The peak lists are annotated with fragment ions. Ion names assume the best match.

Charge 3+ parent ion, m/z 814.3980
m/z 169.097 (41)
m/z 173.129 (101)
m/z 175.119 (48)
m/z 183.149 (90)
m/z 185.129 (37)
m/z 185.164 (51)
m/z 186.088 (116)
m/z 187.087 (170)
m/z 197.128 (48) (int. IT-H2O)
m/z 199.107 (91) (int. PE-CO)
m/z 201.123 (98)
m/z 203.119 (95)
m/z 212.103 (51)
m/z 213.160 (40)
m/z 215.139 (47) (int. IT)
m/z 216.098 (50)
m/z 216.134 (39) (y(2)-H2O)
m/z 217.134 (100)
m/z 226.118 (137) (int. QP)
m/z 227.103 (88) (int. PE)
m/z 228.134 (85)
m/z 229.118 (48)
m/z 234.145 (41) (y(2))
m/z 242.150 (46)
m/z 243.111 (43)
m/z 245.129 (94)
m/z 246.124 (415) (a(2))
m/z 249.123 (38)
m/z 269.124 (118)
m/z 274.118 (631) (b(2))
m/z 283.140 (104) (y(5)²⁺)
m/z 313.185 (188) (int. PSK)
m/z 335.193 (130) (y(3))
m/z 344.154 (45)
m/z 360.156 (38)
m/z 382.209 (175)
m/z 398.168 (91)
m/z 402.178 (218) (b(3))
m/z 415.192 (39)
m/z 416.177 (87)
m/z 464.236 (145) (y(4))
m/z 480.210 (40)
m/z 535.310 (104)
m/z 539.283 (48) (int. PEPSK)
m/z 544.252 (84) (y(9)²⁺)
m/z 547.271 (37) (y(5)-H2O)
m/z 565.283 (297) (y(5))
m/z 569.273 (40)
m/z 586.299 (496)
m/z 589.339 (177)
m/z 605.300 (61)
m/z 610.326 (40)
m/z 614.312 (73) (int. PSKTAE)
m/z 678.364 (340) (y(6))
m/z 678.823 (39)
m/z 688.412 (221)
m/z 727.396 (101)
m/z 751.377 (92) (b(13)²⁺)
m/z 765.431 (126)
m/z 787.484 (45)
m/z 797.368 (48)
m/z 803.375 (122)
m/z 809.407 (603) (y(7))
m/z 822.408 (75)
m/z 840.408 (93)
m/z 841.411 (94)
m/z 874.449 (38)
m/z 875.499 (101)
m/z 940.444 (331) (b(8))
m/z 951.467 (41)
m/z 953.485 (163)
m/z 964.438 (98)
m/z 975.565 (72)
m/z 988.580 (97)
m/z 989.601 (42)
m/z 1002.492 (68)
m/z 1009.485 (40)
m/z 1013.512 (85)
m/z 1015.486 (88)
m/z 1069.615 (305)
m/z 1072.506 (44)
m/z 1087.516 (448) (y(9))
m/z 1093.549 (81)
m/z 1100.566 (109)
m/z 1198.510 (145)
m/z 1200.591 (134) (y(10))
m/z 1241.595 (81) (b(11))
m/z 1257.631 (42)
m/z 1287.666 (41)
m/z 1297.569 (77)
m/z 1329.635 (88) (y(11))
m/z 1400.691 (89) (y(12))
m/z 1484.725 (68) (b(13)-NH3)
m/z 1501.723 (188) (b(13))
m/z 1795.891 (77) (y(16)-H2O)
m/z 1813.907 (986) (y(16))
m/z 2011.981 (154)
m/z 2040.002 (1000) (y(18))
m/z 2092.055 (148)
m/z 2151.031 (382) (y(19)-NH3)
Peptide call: SWQPEPSKTAELFMMITETSK, probability 0.99
Modified residues: none
Precursor error: +2.8 ppm
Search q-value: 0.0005

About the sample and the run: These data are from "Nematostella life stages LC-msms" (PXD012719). The sample under study is from Nematostella vectensis. Digestion enzyme: trypsin. The measurements were made on Q Exactive. Fragment m/z values are singly charged equivalents where a charge could be assigned, and as recorded otherwise.